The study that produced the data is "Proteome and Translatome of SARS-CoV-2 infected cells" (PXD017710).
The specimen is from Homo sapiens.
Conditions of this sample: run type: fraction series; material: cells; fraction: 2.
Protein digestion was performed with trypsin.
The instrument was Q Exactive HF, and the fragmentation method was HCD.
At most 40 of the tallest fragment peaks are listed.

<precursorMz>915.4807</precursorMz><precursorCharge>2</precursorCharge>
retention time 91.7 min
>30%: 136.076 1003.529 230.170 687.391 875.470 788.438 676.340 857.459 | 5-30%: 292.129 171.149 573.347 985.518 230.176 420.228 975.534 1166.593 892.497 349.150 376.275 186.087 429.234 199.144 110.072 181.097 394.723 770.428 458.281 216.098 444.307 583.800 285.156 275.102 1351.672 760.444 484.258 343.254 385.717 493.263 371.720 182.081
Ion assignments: Y immonium at 136.076; b7 at 1003.529; tag ion at 230.170; b4 at 687.391; b6 at 875.470; b5 at 788.438; b6-H2O at 857.459; int. QY at 292.129; int. VV-CO at 171.149; b3 at 573.347; b7-H2O at 985.518; a7 at 975.534; b8 at 1166.593; int. YQG at 349.150; int. QG at 186.087; int. VV at 199.144; b5-H2O at 770.428; int. NT at 216.098; b2 at 444.307; int. QGV at 285.156; b10 at 1351.672; a5 at 760.444; b1 at 343.254; y1 at 182.081
Suggested sequence: [+229.1629]-ITENTSQYQGVVVY
Match confidence: firm
Competing matches: none
Mods: a TMT 6/10/11-plex tag on the N-terminus
Elemental formula: C79[13C]4H129N18[15N]O27
Bond coverage: 10 of 13
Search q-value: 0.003
From protein: 60S ribosome subunit biogenesis protein NIP7 homolog (NIP7, Q9Y221)
Protein positions: 121-134
Measured neutral mass: 1828.947 Da
Specificity: one end was not made by the enzyme